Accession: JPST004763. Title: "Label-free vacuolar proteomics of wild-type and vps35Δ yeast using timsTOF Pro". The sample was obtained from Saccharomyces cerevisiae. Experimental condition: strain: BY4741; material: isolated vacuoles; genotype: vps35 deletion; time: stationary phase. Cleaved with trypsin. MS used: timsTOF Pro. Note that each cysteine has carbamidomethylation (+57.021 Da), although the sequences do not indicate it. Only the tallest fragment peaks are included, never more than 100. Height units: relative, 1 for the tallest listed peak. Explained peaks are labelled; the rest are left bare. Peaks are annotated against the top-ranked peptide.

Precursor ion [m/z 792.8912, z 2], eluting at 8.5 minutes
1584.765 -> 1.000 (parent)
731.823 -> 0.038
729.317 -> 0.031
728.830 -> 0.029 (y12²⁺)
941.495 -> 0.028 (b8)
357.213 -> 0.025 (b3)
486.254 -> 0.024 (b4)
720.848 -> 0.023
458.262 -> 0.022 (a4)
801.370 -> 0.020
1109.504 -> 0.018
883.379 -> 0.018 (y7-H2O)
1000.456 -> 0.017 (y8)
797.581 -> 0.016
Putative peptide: KIDEVVEQCEAHK, very likely, 90%
PTMs: only the fixed ones
Elemental formula: C66H109N19O24S
Mass error: +4.1 ppm
Explained intensity: 89%
Order not fixed by the main ion series: I2-D3, V6-Q8, C9-K13